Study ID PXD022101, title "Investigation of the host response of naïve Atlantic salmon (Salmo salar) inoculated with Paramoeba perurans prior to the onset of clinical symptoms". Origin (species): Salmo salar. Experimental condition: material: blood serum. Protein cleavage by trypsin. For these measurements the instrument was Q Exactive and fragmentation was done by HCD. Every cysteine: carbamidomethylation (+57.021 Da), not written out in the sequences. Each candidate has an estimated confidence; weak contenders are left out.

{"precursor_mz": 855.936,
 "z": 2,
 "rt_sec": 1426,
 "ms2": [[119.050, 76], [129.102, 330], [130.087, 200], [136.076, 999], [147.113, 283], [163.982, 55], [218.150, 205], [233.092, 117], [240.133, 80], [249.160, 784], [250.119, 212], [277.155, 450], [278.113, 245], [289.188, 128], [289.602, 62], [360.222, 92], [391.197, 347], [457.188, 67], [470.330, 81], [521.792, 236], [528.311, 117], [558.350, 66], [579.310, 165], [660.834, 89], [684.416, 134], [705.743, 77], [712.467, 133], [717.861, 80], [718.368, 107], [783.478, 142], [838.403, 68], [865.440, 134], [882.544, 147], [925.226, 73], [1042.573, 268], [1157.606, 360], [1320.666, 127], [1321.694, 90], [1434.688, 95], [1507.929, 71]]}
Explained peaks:
- 129.102: y(1)-H2O
- 130.087: y(1)-NH3
- 136.076: immonium Y
- 147.113: y(1)
- 218.150: y(2)
- 240.133: int(PAA)
- 249.160: a(2)
- 250.119: int(YN-CO)
- 277.155: b(2)
- 278.113: int(YN)
- 289.188: y(3)
- 360.222: y(4)
- 391.197: b(3)
- 521.792: y(10) 2+
- 528.311: y(6)
- 579.310: y(11) 2+
- 660.834: y(12) 2+
- 684.416: y(7)
- 717.861: y(13) 2+
- 718.368: y(13) 2+ iso1
- 783.478: y(8)
- 882.544: y(9)
- 1042.573: y(10)
- 1157.606: y(11)
- 1320.666: y(12)
- 1434.688: y(13)
ID: LYNYN[Deamidated]CVVRPAAAAK (confident, 99%)
Formula: C76H119N21O22S; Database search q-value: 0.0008; Order not shown by the fragments: L1-Y2, P10-A11